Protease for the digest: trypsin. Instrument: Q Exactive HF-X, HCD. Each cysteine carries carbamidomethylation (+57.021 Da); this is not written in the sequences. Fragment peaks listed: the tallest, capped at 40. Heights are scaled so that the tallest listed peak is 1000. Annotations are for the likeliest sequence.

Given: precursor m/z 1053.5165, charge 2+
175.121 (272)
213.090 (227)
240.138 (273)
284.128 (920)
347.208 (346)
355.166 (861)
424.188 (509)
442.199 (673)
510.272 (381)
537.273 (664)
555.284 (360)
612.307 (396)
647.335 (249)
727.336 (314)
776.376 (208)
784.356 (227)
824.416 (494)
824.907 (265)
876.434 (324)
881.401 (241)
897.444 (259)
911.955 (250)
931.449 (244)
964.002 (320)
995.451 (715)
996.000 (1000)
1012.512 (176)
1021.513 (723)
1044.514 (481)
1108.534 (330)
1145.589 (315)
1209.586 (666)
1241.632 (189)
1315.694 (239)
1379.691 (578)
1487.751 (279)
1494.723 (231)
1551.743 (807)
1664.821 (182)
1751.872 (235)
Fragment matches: 175.121 y1; 347.208 y3; 510.272 y4; 647.335 y5; 881.401 y7; 995.451 y8; 1108.534 y9; 1209.586 y10; 1379.691 y12; 1494.723 y13; 1551.743 y14; 776.376 y14++; 1664.821 y15; 1751.872 y16; 876.434 y16++; 911.955 y17++; 996.000 y19++; 213.090 b2; 284.128 b3; 355.166 b4; 442.199 b5; 555.284 b6; 612.307 b7; 727.336 b8; 784.356 b9; 897.444 b10; 931.449 y8-CH4SO; 1145.589 y10-CH4SO; 1315.694 y12-CH4SO; 1487.751 y14-CH4SO; 964.002 y19-CH4SO++; 424.188 b5-H2O; 537.273 b6-H2O; 1021.513 precursor-CH4SO++; 1044.514 precursor-H2O++; 240.138 int. PAA
Sequence: DPAASLGN[+0.9840]GLTINSM[+15.9949]HYTAR
Chance of being right: 99%
Modifications: deamidation on N8 and oxidation on M15
Formula: C88H140N26O32S
Monoisotopic mass: 2104.9848 Da
Error: +16.0 ppm
Intensity explained: 93%
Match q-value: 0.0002
Taxon: Carnobacterium maltaromaticum
Order not shown by the fragments: S14-M15, T18-A19